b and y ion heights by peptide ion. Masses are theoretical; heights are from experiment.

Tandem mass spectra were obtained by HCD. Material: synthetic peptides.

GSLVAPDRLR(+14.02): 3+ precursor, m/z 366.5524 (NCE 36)
<145.06, 11> "b(2)"
<189.13, 51> "y(1)"
<229.66, 50> "y(3)^2"
<287.18, 7> "y(4)^2"
<302.22, 20> "y(2)"
<335.70, 66> "y(5)^2"
<371.22, 100> "y(6)^2"
<420.76, 72> "y(7)^2"
<458.32, 7> "y(3)"
<477.30, 15> "y(8)^2"
<573.35, 2> "y(4)"
<670.40, 12> "y(5)"

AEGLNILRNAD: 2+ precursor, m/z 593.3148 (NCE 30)
<134.04, 5> "y(1)"
<201.09, 50> "b(2)"
<205.08, 7> "y(2)"
<258.11, 65> "b(3)"
<319.12, 3> "y(3)"
<371.19, 10> "b(4)"
<408.22, 2> "y(7)^2"
<434.26, 2> "b(8)^2"
<464.76, 1> "y(8)^2"
<475.23, 41> "y(4)"
<485.24, 9> "b(5)"
<491.28, 7> "b(9)^2"
<526.80, 5> "b(10)^2"
<557.80, 1> "y(10)^2"
<588.31, 88> "y(5)"
<598.32, 10> "b(6)"
<701.39, 39> "y(6)"
<815.44, 100> "y(7)"
<867.50, 7> "b(8)"
<928.52, 11> "y(8)"
<981.55, 4> "b(9)"
<985.54, 67> "y(9)"
<1114.59, 2> "y(10)"

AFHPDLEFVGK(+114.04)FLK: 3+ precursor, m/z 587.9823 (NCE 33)
<147.11, 10> "y(1)"
<260.20, 5> "y(2)"
<325.21, 4> "y(4)^2"
<341.17, 1> "b(6)^2"
<353.72, 3> "y(5)^2"
<356.17, 28> "b(3)"
<403.25, 6> "y(6)^2"
<405.69, 4> "b(7)^2"
<407.27, 12> "y(3)"
<476.78, 1> "y(7)^2"
<479.23, 2> "b(8)^2"
<568.25, 10> "b(5)"
<649.40, 15> "y(4)"
<681.34, 21> "b(6)"
<703.89, 3> "y(11)^2"
<706.42, 100> "y(5)"
<772.42, 1> "y(12)^2"
<805.49, 33> "y(6)"
<810.38, 61> "b(7)"
<952.56, 15> "y(7)"
<957.45, 40> "b(8)"
<1056.51, 4> "b(9)"
<1081.60, 2> "y(8)"
<1113.54, 1> "b(10)"

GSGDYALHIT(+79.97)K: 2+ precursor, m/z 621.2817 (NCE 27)
<145.06, 53> "b(2)"
<147.11, 31> "y(1)"
<317.11, 100> "b(4)"
<328.13, 12> "y(2)"
<441.21, 9> "y(3)"
<480.17, 34> "b(5)"
<549.26, 29> "y(9)^2"
<551.21, 23> "b(6)"
<578.27, 53> "y(4)"
<592.77, 24> "y(10)^2"
<664.29, 20> "b(7)"
<691.35, 27> "y(5)"
<762.39, 57> "y(6)"
<801.35, 69> "b(8)"
<914.44, 82> "b(9)"
<925.45, 53> "y(7)"
<1040.48, 13> "y(8)"
<1097.50, 30> "y(9)"